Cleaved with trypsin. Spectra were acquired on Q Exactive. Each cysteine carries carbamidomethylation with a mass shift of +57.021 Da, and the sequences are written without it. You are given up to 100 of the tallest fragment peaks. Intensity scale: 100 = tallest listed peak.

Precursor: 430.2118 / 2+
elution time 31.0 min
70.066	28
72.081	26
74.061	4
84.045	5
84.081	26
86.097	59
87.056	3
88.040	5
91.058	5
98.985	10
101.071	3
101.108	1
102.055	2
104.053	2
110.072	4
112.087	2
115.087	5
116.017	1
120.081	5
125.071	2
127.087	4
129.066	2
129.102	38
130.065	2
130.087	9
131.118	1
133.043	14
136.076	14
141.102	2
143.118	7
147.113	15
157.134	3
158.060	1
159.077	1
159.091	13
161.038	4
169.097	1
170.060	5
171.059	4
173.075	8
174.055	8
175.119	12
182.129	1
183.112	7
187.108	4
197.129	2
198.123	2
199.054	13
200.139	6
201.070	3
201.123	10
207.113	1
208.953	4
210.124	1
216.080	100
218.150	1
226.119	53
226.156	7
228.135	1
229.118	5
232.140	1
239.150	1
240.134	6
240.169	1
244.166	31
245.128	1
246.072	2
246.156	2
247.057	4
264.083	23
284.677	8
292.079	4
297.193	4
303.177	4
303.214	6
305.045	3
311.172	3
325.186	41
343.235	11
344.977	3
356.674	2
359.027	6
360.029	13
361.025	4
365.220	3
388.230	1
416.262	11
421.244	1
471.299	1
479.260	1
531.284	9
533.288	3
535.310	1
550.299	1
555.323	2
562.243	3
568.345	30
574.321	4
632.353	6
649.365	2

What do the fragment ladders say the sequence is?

The precursor at m/z 430.2118, charge 2+, has a neutral mass of 858.409 Da.

y series (read from the C-terminus; start 19.018, water plus a proton):
y1 147.113: +128.095 = K
y2 244.166: +97.053 = P
y3 343.235: +99.069 = V
y4 471.299: +128.064 = Q
y5 568.345: +97.046 = P
From the final y ion to the full peptide (MH+): 291.07 = a gap that fits C(+57.02) + M (order open)

From these steps alone: [gap 291.07]PQVPK.

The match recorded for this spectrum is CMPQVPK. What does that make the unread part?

291.07 Da is C[Carbamidomethyl]M, whose residues add up to 291.071.
Whole peptide: calculated 858.409 Da, measured 858.409.

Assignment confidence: 98%
Fragment assignments: Imm-P 70.066, Imm-V 72.081, Imm-Q-NH3 84.045, Imm-K-NH3 84.081, Imm-Q 101.071, Imm-K 101.108, Imm-M 104.053, y1-H2O 129.102, y1-NH3 130.087, a1 133.043, y1 147.113, y2-H2O 226.156, y2 244.166, a2 264.083, y5 2+ 284.677, b2 292.079, PQV internal 325.186, y3 343.235, y4 471.299, y5 568.345